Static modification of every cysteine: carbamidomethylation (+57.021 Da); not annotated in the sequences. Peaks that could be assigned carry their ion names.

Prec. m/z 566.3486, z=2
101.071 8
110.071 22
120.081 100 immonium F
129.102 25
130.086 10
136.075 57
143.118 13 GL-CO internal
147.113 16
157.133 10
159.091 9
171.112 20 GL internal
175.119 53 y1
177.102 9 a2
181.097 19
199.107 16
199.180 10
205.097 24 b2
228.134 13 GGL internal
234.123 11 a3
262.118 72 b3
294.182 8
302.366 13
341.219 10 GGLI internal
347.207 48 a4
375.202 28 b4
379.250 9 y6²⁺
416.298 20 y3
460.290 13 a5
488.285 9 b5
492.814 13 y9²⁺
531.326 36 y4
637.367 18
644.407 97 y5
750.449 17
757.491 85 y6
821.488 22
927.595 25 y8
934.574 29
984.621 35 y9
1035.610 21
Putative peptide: FGGLILDIKR (prob. 0.99)
Mods: none; Molecular formula: C53H90N14O13; Calculated mass: 1130.6812 Da; Precursor error: +1.3 ppm; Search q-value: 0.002; Neutral mass: 1130.683 Da

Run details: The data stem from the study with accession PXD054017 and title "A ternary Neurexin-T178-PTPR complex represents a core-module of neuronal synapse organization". Species in the dataset: Mus musculus and Rattus norvegicus. Sample details: material: brain membrane fraction; treatment: none (input membranes); method: Q Exactive HF-X, HCD top25. Digestion of the proteins employed trypsin. The technique used to fragment the peptides was HCD.